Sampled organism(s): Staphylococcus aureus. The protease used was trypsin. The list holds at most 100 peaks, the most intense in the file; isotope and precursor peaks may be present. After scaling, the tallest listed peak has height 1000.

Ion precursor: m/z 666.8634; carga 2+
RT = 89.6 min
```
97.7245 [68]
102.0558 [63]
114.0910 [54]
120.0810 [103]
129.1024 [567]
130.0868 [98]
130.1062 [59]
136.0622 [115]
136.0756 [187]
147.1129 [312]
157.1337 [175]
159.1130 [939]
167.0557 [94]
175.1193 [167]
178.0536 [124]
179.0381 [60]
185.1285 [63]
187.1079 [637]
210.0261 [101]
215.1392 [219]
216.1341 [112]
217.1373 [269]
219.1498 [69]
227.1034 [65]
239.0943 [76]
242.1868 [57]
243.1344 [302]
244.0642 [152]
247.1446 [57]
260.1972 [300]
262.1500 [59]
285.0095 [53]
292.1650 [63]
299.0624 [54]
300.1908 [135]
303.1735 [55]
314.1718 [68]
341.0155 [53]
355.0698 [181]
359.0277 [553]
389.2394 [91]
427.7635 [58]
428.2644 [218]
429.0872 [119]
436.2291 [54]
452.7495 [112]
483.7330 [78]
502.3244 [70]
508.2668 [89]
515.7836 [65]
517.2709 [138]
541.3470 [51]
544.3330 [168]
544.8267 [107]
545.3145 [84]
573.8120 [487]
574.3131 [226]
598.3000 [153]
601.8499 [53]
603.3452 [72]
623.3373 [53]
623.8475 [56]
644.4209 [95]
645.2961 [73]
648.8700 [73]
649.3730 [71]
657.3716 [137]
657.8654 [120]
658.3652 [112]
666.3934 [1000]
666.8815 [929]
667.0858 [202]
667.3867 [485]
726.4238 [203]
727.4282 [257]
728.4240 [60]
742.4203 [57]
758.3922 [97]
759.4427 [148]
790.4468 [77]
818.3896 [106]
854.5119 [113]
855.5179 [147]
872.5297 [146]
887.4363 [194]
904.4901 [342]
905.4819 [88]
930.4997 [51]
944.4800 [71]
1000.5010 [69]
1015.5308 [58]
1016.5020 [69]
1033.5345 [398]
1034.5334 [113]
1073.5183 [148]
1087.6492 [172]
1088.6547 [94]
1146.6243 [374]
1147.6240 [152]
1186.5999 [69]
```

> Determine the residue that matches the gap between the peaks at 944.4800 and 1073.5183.
The match is glutamate (E): gap 129.0383, residue mass 129.0426.

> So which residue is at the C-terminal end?
Lysine, symbol K.

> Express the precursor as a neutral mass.
From (m/z − 1.00728) × 2 we get 1331.712 Da.

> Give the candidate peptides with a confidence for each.
SVLENC[Carbamidomethyl]KLELK
How sure: 99%

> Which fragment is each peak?
159.1130  a2
187.1079  b2
129.1024  y1-H2O
573.8120  y9^2
1033.5345  y8
1146.6243  y9
904.4901  y7
147.1129  y1
260.1972  y2
574.3131  y9^2+i
1147.6240  y9+i
1073.5183  b9
517.2709  y8^2
300.1908  b3
657.8654  parent-H2O^2
1034.5334  y8+i
658.3652  parent-H2O^2+i
452.7495  y7^2
130.0868  y1-NH3
389.2394  y3
508.2668  y8-H2O^2
790.4468  y6
944.4800  b8
502.3244  y4
1016.5020  y8-NH3
1186.5999  b10
102.0558  imm E
130.1062  y1-H2O+i
1015.5308  y8-H2O
242.1868  y2-H2O
Probable second peptide in the scan: ELAYKGQIPGVR/2 at m/z 665.88, with y1 175.1193, b2 243.1344, b3 314.1718, y4 428.2644, y5 541.3470, y7 726.4238